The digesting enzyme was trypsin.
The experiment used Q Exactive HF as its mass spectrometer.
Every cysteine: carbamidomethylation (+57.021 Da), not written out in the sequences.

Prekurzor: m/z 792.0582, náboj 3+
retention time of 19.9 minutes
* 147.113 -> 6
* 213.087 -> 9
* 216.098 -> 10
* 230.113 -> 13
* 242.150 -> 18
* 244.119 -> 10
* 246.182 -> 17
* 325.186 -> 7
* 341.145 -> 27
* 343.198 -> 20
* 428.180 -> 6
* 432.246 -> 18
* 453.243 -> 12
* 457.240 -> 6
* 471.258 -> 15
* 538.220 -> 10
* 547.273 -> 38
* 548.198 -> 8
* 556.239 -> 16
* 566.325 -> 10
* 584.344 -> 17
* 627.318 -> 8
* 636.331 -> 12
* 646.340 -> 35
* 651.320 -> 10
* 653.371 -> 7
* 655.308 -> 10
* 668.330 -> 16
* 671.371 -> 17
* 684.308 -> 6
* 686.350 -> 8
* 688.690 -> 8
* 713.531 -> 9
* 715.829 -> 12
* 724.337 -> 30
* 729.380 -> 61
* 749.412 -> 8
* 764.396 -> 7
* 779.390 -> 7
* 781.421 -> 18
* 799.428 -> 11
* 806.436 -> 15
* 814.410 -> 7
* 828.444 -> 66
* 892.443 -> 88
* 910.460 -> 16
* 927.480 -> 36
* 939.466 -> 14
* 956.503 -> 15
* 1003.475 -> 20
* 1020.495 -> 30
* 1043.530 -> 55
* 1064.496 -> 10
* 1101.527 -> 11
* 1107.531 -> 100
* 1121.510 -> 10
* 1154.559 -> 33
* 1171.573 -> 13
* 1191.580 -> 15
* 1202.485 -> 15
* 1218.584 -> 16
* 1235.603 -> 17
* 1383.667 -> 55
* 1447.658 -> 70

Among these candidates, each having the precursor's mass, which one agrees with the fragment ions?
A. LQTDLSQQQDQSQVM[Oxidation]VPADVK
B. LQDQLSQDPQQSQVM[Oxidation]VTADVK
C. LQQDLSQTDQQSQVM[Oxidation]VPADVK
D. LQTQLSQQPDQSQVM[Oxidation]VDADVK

The answer is D, LQTQLSQQPDQSQVM[Oxidation]VDADVK.

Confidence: 99%
Labelled peaks: 1107.531 -> y10 | 892.443 -> y8 | 1447.658 -> y13 | 828.444 -> y8-CH4SO | 729.380 -> y7-CH4SO | 1383.667 -> y13-CH4SO | 1043.530 -> y10-CH4SO | 547.273 -> y5 | 927.480 -> b8 | 646.340 -> y6 | 724.337 -> y13 2+ | 1020.495 -> y9 | 341.145 -> internal-QPD | 343.198 -> b3 | 1003.475 -> y9-NH3 | 432.246 -> y4 | 781.421 -> b7-H2O | 242.150 -> b2 | 584.344 -> b5 | 246.182 -> y2 | 1235.603 -> y11 | 671.371 -> b6 | 1218.584 -> y11-NH3 | 556.239 -> internal-PDQSQ | 910.460 -> b8-NH3 | 956.503 -> y9-CH4SO | 471.258 -> b4 | 230.113 -> internal-QT | 453.243 -> b4-H2O | 715.829 -> y13-NH3 2+ | 799.428 -> b7 | 655.308 -> internal-PDQSQV | 216.098 -> internal-SQ | 566.325 -> b5-H2O | 213.087 -> internal-PD | 325.186 -> b3-H2O | 653.371 -> b6-H2O | 428.180 -> internal-PDQS | 147.113 -> y1 | 457.240 -> internal-QLSQ